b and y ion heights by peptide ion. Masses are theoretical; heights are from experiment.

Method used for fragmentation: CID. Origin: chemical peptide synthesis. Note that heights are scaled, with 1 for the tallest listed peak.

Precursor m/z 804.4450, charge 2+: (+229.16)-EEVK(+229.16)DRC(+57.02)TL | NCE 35
m_z=359.213; h=0.10; label=b1
m_z=393.180; h=0.01; label=y3
m_z=472.794; h=0.03; label=b4++
m_z=488.255; h=0.15; label=b2
m_z=511.287; h=0.01; label=y6++
m_z=530.308; h=0.14; label=b5++
m_z=549.281; h=0.82; label=y4
m_z=560.821; h=0.13; label=y7++
m_z=587.324; h=0.20; label=b3
m_z=608.359; h=0.17; label=b6++
m_z=625.342; h=0.23; label=y8++
m_z=664.308; h=0.05; label=y5
m_z=688.374; h=0.07; label=b7++
m_z=738.898; h=0.23; label=b8++
m_z=944.582; h=0.08; label=b4
m_z=1021.566; h=0.08; label=y6
m_z=1059.609; h=1.00; label=b5
m_z=1120.635; h=0.15; label=y7
m_z=1249.677; h=0.06; label=y8

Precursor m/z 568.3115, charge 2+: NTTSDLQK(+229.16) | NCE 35
m_z=216.098; h=0.16; label=b2
m_z=317.146; h=0.02; label=b3
m_z=376.276; h=0.78; label=y1
m_z=404.178; h=0.05; label=b4
m_z=410.242; h=0.04; label=y5++
m_z=460.766; h=0.41; label=y6++
m_z=504.334; h=1.00; label=y2
m_z=511.290; h=0.27; label=y7++
m_z=519.205; h=0.29; label=b5
m_z=617.418; h=0.25; label=y3
m_z=632.289; h=0.24; label=b6
m_z=732.445; h=0.21; label=y4
m_z=760.347; h=0.21; label=b7
m_z=819.477; h=0.30; label=y5
m_z=920.525; h=0.23; label=y6

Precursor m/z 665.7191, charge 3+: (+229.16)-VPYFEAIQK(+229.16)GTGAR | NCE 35
m_z=231.127; h=0.01; label=y5++
m_z=329.239; h=0.11; label=b1
m_z=461.247; h=0.02; label=y5
m_z=530.327; h=0.02; label=y8++
m_z=565.846; h=0.12; label=y9++
m_z=589.355; h=0.02; label=b3
m_z=630.367; h=0.02; label=y10++
m_z=703.901; h=0.03; label=y11++
m_z=736.423; h=0.02; label=b4
m_z=767.955; h=0.04; label=b9++
m_z=785.433; h=0.01; label=y12++
m_z=818.505; h=0.01; label=y6
m_z=833.959; h=1.00; label=y13++
m_z=846.990; h=0.01; label=b11++
m_z=865.466; h=0.04; label=b5
m_z=875.501; h=0.01; label=b12++
m_z=911.019; h=0.07; label=b13++
m_z=936.503; h=0.03; label=b6
m_z=946.563; h=0.02; label=y7

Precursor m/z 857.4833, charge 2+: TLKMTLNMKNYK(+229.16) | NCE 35
m_z=343.234; h=0.38; label=b3
m_z=344.707; h=0.06; label=b6++
m_z=376.276; h=1.00; label=y1
m_z=401.728; h=0.04; label=b7++
m_z=474.274; h=0.26; label=b4
m_z=513.784; h=0.07; label=y6++
m_z=539.339; h=0.06; label=y2
m_z=570.326; h=0.06; label=y7++
m_z=575.322; h=0.01; label=b5
m_z=588.317; h=0.03; label=b10++
m_z=669.849; h=0.14; label=b11++
m_z=686.370; h=0.08; label=y9++
m_z=688.406; h=0.04; label=b6
m_z=750.417; h=0.05; label=y10++
m_z=781.477; h=0.08; label=y4
m_z=802.449; h=0.16; label=b7
m_z=806.959; h=0.06; label=y11++
m_z=912.517; h=0.15; label=y5
m_z=933.490; h=0.03; label=b8
m_z=1061.585; h=0.02; label=b9
m_z=1139.644; h=0.02; label=y7
m_z=1240.692; h=0.10; label=y8
m_z=1338.691; h=0.56; label=b11
m_z=1371.733; h=0.36; label=y9

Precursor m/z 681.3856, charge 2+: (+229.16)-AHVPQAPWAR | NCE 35
m_z=246.156; h=0.01; label=y2
m_z=301.207; h=0.13; label=b1
m_z=381.727; h=0.02; label=b5++
m_z=417.245; h=0.03; label=b6++
m_z=438.266; h=0.44; label=b2
m_z=465.772; h=0.01; label=b7++
m_z=529.288; h=0.07; label=y4
m_z=531.286; h=0.01; label=y9++
m_z=537.335; h=0.45; label=b3
m_z=558.811; h=0.01; label=b8++
m_z=594.330; h=0.03; label=b9++
m_z=600.325; h=0.04; label=y5
m_z=634.387; h=0.02; label=b4
m_z=728.384; h=0.02; label=y6
m_z=762.446; h=0.05; label=b5
m_z=825.437; h=1.00; label=y7
m_z=833.483; h=0.10; label=b6
m_z=924.505; h=0.16; label=y8
m_z=1061.564; h=0.19; label=y9
m_z=1116.615; h=0.02; label=b8
m_z=1187.652; h=0.04; label=b9

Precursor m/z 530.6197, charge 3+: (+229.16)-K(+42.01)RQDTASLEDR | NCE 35
m_z=175.119; h=0.13; label=y1
m_z=278.692; h=0.04; label=b2++
m_z=290.146; h=0.17; label=y2
m_z=342.721; h=0.04; label=b3++
m_z=345.674; h=0.02; label=y6++
m_z=396.198; h=0.02; label=y7++
m_z=400.276; h=0.67; label=b1
m_z=419.188; h=0.03; label=y3
m_z=450.759; h=0.04; label=b5++
m_z=486.277; h=0.05; label=b6++
m_z=556.377; h=0.03; label=b2
m_z=586.335; h=1.00; label=b8++
m_z=619.305; h=0.07; label=y5
m_z=650.857; h=0.55; label=b9++
m_z=690.342; h=0.06; label=y6
m_z=708.370; h=0.91; label=b10++
m_z=791.389; h=0.18; label=y7
m_z=799.462; h=0.01; label=b4
m_z=906.416; h=0.02; label=y8

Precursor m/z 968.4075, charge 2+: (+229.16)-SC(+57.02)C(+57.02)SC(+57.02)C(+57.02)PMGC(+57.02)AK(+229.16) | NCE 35
m_z=317.202; h=0.10; label=b1
m_z=376.276; h=0.20; label=y1
m_z=447.313; h=0.15; label=y2
m_z=477.233; h=0.08; label=b2
m_z=606.763; h=0.03; label=y8++
m_z=607.344; h=0.13; label=y3
m_z=637.264; h=0.13; label=b3
m_z=664.365; h=0.46; label=y4
m_z=724.296; h=0.10; label=b4
m_z=795.405; h=0.10; label=y5
m_z=810.310; h=0.02; label=y11++
m_z=884.326; h=0.26; label=b5
m_z=892.458; h=1.00; label=y6
m_z=1044.357; h=0.46; label=b6
m_z=1052.489; h=0.29; label=y7
m_z=1141.410; h=0.03; label=b7
m_z=1212.520; h=0.14; label=y8
m_z=1272.450; h=0.26; label=b8
m_z=1299.552; h=0.20; label=y9
m_z=1329.472; h=0.12; label=b9
m_z=1459.582; h=0.11; label=y10
m_z=1489.502; h=0.14; label=b10
m_z=1560.539; h=0.15; label=b11
m_z=1619.613; h=0.10; label=y11

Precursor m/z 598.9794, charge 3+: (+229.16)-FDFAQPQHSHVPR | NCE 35
m_z=254.653; h=0.04; label=y4++
m_z=272.172; h=0.26; label=y2
m_z=298.169; h=0.03; label=y5++
m_z=366.699; h=0.14; label=y6++
m_z=371.240; h=0.12; label=y3
m_z=377.239; h=0.08; label=b1
m_z=430.728; h=0.01; label=y7++
m_z=479.254; h=1.00; label=y8++
m_z=492.266; h=0.40; label=b2
m_z=508.299; h=0.21; label=y4
m_z=543.284; h=0.02; label=y9++
m_z=578.802; h=0.30; label=y10++
m_z=595.331; h=0.03; label=y5
m_z=639.334; h=0.37; label=b3
m_z=644.320; h=0.21; label=b9++
m_z=652.336; h=0.24; label=y11++
m_z=709.850; h=0.14; label=y12++
m_z=710.371; h=0.48; label=b4
m_z=712.849; h=0.22; label=b10++
m_z=732.390; h=0.55; label=y6
m_z=762.383; h=0.45; label=b11++
m_z=810.910; h=0.16; label=b12++
m_z=838.430; h=0.95; label=b5
m_z=860.449; h=0.10; label=y7
m_z=957.501; h=0.47; label=y8
m_z=1063.541; h=0.17; label=b7
m_z=1200.600; h=0.01; label=b8

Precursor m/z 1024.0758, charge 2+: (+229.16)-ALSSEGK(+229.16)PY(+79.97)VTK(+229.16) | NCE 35
m_z=301.207; h=0.01; label=b1
m_z=376.276; h=0.44; label=y1
m_z=414.291; h=0.10; label=b2
m_z=477.323; h=0.07; label=y2
m_z=501.323; h=0.09; label=b3
m_z=566.342; h=0.05; label=b7++
m_z=576.392; h=0.06; label=y3
m_z=588.355; h=0.11; label=b4
m_z=637.370; h=0.09; label=y6++
m_z=665.880; h=0.10; label=y7++
m_z=717.398; h=0.19; label=b5
m_z=730.402; h=0.09; label=y8++
m_z=736.384; h=0.02; label=b9++
m_z=773.918; h=0.17; label=y9++
m_z=774.419; h=0.17; label=b6
m_z=785.918; h=0.10; label=b10++
m_z=817.434; h=0.12; label=y10++
m_z=819.422; h=0.06; label=y4
m_z=836.442; h=0.23; label=b11++
m_z=873.976; h=0.28; label=y11++
m_z=916.474; h=1.00; label=y5
m_z=1131.677; h=0.82; label=b7
m_z=1228.730; h=0.03; label=b8
m_z=1273.732; h=0.09; label=y6
m_z=1330.754; h=0.21; label=y7
m_z=1459.796; h=0.04; label=y8
m_z=1471.760; h=0.02; label=b9
m_z=1546.828; h=0.01; label=y9
m_z=1570.828; h=0.06; label=b10
m_z=1633.860; h=0.03; label=y10
m_z=1671.876; h=0.10; label=b11
m_z=1746.944; h=0.02; label=y11

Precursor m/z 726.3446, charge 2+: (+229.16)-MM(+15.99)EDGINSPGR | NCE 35
m_z=329.193; h=0.08; label=y3
m_z=361.211; h=0.05; label=b1
m_z=416.225; h=0.04; label=y4
m_z=472.725; h=0.01; label=y9++
m_z=508.246; h=0.03; label=b2
m_z=530.268; h=0.07; label=y5
m_z=546.243; h=0.02; label=y10++
m_z=637.289; h=0.07; label=b3
m_z=643.352; h=0.01; label=y6
m_z=700.374; h=1.00; label=y7
m_z=752.316; h=0.49; label=b4
m_z=809.337; h=0.02; label=b5
m_z=815.401; h=0.12; label=y8
m_z=922.421; h=0.05; label=b6
m_z=944.443; h=0.03; label=y9
m_z=1036.464; h=0.05; label=b7
m_z=1091.479; h=0.03; label=y10
m_z=1123.496; h=0.11; label=b8
m_z=1277.570; h=0.06; label=b10